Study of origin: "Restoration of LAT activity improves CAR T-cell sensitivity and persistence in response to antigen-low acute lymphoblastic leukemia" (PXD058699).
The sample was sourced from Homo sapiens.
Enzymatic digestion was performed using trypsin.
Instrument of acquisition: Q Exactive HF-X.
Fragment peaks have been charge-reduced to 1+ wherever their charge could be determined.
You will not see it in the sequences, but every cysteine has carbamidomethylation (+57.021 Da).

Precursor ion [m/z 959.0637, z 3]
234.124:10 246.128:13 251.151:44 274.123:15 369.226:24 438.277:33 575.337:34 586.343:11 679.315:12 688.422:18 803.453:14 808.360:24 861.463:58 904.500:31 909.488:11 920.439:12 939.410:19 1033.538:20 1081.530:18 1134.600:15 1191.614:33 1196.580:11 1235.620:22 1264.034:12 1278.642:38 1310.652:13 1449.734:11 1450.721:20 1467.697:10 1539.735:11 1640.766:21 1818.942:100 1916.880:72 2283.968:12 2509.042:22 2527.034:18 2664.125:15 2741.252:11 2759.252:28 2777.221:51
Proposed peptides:
1. LHNENAEMDS[Phospho]DSSSSGTETDLHGSLR[Label:13C(6)]	more likely than not
2. LHNENAEMDSDSSS[Phospho]SGTETDLHGSLR[Label:13C(6)]	less likely
3. LHNENAEMDSDS[Phospho]SSSGTETDLHGSLR[Label:13C(6)]	less likely
Protein match: Ubiquitin-conjugating enzyme E2 Z (UBE2Z, Q9H832)
Explained peaks (first sequence):
b2	251.151
y4	438.277
y5	575.337
b6	679.315
y6	688.422
y7	803.453
b7	808.360
y8	904.500
b8	939.410
y9	1033.538
y10	1134.600
y11	1191.614
y24-98^2+	1264.034
y12	1278.642
y15	1539.735
y22-98	2283.968
y25-98	2664.125